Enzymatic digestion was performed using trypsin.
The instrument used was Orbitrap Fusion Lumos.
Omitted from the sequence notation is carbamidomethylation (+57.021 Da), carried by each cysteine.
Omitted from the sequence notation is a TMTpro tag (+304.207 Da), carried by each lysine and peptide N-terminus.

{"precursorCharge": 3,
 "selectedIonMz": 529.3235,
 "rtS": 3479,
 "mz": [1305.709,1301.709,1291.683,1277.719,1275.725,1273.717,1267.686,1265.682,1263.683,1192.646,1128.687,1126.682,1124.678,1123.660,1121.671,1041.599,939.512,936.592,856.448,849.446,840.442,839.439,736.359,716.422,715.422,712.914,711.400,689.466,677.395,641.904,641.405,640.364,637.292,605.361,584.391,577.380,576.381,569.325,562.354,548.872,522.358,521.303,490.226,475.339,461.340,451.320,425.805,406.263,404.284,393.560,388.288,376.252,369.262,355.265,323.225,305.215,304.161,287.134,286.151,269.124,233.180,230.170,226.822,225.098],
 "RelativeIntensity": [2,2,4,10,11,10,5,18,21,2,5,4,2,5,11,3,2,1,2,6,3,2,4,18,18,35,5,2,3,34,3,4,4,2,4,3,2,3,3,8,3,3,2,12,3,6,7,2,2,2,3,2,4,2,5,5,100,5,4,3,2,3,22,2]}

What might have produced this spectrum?
- KLVFADER | high, 99%

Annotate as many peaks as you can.
304.161 -> y2, 490.226 -> y4, 637.292 -> y5, 736.359 -> y6, 849.446 -> y7, 369.262 -> b1(2+), 425.805 -> b2(2+), 475.339 -> b3(2+), 548.872 -> b4(2+), 584.391 -> b5(2+), 641.904 -> b6(2+), 286.151 -> y2-H2O, 287.134 -> y2-NH3, 305.215 -> tag ion